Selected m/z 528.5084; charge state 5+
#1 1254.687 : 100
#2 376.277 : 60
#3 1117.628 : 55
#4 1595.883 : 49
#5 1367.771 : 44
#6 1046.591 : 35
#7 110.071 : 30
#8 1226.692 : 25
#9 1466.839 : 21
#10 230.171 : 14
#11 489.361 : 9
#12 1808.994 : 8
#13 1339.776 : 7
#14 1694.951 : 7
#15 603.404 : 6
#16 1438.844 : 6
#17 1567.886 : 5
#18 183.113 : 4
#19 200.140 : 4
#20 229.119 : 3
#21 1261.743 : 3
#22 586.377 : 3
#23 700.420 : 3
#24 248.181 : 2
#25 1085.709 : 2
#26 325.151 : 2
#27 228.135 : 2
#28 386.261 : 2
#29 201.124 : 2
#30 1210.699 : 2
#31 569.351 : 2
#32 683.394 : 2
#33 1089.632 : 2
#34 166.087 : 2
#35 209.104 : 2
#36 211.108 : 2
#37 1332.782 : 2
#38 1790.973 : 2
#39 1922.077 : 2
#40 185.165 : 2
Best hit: (+229.16)-TK(+229.16)ENDAHLVEVNLNNIK(+229.16)
ID confidence: 99%
Precursor mass error: -0.1 ppm; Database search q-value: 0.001; Residues whose order the peaks leave open: T1-D5
Peak annotations: Imm-H = 110.071, internal NL-CO = 200.140, internal VE-CO = 201.124, internal AH = 209.104, internal VE-H2O = 211.108, internal NL = 228.135, internal VE = 229.119, tag ion = 230.171, y1 = 376.277, y2 = 489.361, y3-NH3 = 586.377, y3 = 603.404, y4-NH3 = 700.420, b5 = 1046.591, a6 = 1089.632, b6 = 1117.628, a7 = 1226.692, b7 = 1254.687, a8 = 1339.776, b8 = 1367.771, a9 = 1438.844, b9 = 1466.839, a10 = 1567.886, b10 = 1595.883, b11 = 1694.951, b12-H2O = 1790.973, b12 = 1808.994, b13 = 1922.077

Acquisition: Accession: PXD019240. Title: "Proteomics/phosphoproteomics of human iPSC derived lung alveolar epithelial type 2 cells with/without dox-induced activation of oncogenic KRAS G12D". The sample material stems from Homo sapiens. Sample details: strain: iPSC line with NKX2-1 GFP and SFTPC tdTomato reporters; material: iPSC-derived alveolar epithelial type 2 cells; genotype: doxycycline-inducible KRAS G12D in AAVS1; extract: whole proteome; tmt mix: doxycycline vs vehicle. Digested with trypsin. What were the spectra measured on? Q Exactive HF-X. Processing: isotope clusters collapsed and converted to charge 1; other peaks left as measured.